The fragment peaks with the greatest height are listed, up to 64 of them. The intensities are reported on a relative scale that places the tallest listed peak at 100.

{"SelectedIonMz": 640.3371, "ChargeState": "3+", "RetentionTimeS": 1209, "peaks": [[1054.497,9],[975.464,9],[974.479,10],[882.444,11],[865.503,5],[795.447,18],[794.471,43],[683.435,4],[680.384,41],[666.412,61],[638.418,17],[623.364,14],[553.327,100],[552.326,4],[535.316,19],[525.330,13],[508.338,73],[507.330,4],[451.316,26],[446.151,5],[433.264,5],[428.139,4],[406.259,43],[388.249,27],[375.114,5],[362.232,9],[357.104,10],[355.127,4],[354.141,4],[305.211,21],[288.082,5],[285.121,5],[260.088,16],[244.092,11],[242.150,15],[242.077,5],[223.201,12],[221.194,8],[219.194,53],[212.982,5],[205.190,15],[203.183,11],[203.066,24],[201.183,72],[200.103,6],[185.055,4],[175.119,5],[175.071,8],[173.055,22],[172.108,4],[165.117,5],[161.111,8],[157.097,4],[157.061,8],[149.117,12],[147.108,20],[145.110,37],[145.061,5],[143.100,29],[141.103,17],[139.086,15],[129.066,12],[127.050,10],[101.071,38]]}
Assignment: (itraq8)-TFLQAGDSDGDGK(itraq8) (prob. 99%)
Formula: C68[13C]14H131N21[15N]2O29 | Monoisotopic mass: 1917.9893 Da | Mass error: +0.1 ppm | Bonds covered: 10 of 12 | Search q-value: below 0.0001
Fragment ions: y1 (451.316), y2 (508.338), y3 (623.364), y4 (680.384), y6 (882.444), y8 (1054.497), b1 (406.259), b2 (553.327), b3 (666.412), b4 (794.471), b5 (865.503), b2-18 (535.316), a2 (525.330), a3 (638.418), int AG (129.066), int GD-28 (145.061), int QA-28 (172.108), int GD (173.055), int DS-28 (175.071), int DS-18 (185.055), int QA (200.103), int DS (203.066), int GDS-18 (242.077), int LQ (242.150), int AGD (244.092), int GDS (260.088), int DGD (288.082), int GDSD (375.114), immonium Q (101.071), whole tag (305.211)

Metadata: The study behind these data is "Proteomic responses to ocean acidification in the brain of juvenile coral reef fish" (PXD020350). Material from Acanthochromis polyacanthus was analysed. Recorded for this sample: material: whole brain; time: juvenile, 5 weeks old; extract: protein, tryptic peptides, SCX fractionated; mixed channels: control and elevated CO2 (short-term, long-term, inter-generational) for sensitive and tolerant parental phenotypes. The sample was digested using trypsin. The instrument used was Q Exactive HF.